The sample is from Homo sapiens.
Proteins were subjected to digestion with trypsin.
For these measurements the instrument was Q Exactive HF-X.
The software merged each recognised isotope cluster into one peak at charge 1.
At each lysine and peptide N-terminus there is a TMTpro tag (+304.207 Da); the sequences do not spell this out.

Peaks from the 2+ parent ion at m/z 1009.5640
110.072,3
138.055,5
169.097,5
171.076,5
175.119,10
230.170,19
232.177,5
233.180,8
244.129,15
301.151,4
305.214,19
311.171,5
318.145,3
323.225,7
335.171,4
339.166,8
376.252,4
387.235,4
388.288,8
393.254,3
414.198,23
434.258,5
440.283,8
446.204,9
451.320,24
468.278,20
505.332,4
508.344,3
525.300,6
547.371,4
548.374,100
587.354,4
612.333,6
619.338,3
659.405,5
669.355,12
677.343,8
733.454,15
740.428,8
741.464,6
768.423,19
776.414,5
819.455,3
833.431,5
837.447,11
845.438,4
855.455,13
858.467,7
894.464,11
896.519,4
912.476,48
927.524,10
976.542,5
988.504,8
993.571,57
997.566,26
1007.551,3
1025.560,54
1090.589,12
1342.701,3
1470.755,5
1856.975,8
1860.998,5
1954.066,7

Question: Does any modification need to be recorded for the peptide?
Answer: The answer is no.

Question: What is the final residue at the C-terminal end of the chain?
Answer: Lysine [K].

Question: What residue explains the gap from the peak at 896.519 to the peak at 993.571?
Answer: The distance between the peaks is 97.052, which fits the residue mass of proline (P), 97.053.

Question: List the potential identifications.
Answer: YGSGVSGIPYGQPK
Match confidence: high, 99%

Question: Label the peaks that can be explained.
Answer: 451.320 = y1, 548.374 = y2, 733.454 = y4, 896.519 = y5, 993.571 = y6, 468.278 = b1, 525.300 = b2, 612.333 = b3, 669.355 = b4, 768.423 = b5, 855.455 = b6, 912.476 = b7, 1025.560 = b8, 1342.701 = b11, 1470.755 = b12, 659.405 = y3-NH3, 976.542 = y6-NH3, 837.447 = b6-H2O, 894.464 = b7-H2O, 1007.551 = b8-H2O, 440.283 = a1, 740.428 = a5, 997.566 = a8, 244.129 = int(SGV), 301.151 = int(GSGV), 318.145 = int(PYG), 446.204 = int(PYGQ), 305.214 = cleaved tag

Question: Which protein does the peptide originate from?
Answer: Sialidase-1 (NEU1, Q99519), residues 242 to 255.

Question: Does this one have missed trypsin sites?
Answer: Count: 0.

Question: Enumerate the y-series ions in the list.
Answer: y1, y2, y4, y5 and y6.

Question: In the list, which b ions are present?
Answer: b1, b2, b3, b4, b5, b6, b7, b8, b11 and b12.